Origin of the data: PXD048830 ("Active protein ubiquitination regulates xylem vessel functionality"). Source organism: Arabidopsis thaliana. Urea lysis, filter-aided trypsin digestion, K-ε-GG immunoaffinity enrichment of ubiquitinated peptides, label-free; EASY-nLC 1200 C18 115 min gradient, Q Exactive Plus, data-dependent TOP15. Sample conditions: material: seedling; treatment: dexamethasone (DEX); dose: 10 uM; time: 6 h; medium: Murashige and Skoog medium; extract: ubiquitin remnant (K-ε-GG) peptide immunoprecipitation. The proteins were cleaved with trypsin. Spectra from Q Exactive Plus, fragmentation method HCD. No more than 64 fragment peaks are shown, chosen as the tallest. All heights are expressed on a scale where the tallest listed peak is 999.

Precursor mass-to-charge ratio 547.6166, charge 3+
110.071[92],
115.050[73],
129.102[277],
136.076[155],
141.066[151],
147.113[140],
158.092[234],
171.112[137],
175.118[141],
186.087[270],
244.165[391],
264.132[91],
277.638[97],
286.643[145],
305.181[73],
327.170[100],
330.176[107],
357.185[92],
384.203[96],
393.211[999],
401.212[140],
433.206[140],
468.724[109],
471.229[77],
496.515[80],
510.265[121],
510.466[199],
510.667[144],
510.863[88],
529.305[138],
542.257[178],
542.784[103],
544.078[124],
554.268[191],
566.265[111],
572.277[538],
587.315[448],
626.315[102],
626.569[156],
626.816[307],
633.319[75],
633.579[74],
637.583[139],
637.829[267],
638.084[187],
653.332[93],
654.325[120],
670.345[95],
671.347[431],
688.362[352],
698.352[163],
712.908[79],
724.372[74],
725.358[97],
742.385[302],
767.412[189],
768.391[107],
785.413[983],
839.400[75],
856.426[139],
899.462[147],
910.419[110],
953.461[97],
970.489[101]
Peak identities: 129.102 y1-18 | 147.113 y1 | 158.092 AN-28 internal | 171.112 VA internal | 186.087 AN internal | 244.165 y2 | 277.638 b4-18^2+ | 286.643 b4^2+ | 327.170 b5-18^2+ | 357.185 b2 | 384.203 y7-18^2+ | 393.211 y7^2+ | 468.724 b8-17^2+ | 471.229 b3 | 542.257 PTSQQ internal | 554.268 b4-18 | 572.277 b4 | 587.315 y5 | 653.332 b5-18 | 654.325 b5-17 | 670.345 y6-18 | 671.347 b5 | 688.362 y6 | 724.372 b6-18 | 725.358 b6-17 | 742.385 b6 | 768.391 y7-17 | 785.413 y7 | 839.400 b7-17 | 856.426 b7 | 899.462 y8 | 970.489 y9
Likeliest peptide: K[+114.0429]NNTVANPTSQQPK 99%
Modified residues: a diglycine remnant of ubiquitin on K1; Chemical formula: C67H113N23O25; Calculated mass: 1639.8278 Da; Matched intensity: 64%; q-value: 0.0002; Neutral mass: 1639.828 Da